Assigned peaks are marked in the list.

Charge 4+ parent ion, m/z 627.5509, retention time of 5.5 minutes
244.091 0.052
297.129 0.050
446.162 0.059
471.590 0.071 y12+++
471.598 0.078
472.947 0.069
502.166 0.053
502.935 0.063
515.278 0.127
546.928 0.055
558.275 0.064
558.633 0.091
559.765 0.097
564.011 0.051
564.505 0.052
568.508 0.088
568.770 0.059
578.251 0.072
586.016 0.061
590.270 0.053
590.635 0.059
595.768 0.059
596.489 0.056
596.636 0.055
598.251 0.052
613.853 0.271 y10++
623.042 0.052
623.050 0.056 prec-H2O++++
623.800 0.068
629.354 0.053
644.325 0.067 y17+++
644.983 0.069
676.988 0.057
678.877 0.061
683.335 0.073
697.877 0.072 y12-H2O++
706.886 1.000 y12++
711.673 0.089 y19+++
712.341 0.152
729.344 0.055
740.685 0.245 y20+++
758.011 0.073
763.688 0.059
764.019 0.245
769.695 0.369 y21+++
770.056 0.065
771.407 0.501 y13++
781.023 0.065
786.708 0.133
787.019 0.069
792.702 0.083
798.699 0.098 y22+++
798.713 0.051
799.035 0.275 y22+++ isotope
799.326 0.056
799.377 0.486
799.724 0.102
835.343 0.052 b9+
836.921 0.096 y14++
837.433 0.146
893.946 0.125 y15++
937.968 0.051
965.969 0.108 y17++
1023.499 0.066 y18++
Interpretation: ISSSSDGSNMEGESSYSKRKKSR, probability 0.99
PTMs: none
Calculated monoisotopic mass: 2506.1718 Da
Precursor error: +1.1 ppm
Intensity explained: 48%
Backbone bonds with an ion: 11 of 22
Protein match: Seminal vesicle secretory protein 4 (Svs4, P18419)
Residues: 84-106
Species: Mus musculus
Order taken from the database: G7-S8, G12-E13, S14-R23

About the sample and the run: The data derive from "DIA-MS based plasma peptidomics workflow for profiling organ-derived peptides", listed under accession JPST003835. organism=Mus musculus. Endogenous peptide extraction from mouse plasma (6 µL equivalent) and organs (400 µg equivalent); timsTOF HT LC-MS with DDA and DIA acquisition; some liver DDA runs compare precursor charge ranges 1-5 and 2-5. Conditions of this sample: material: muscle; extract: endogenous peptide extract. Take into account that no protease digestion was applied to these peptides. Recorded on timsTOF HT.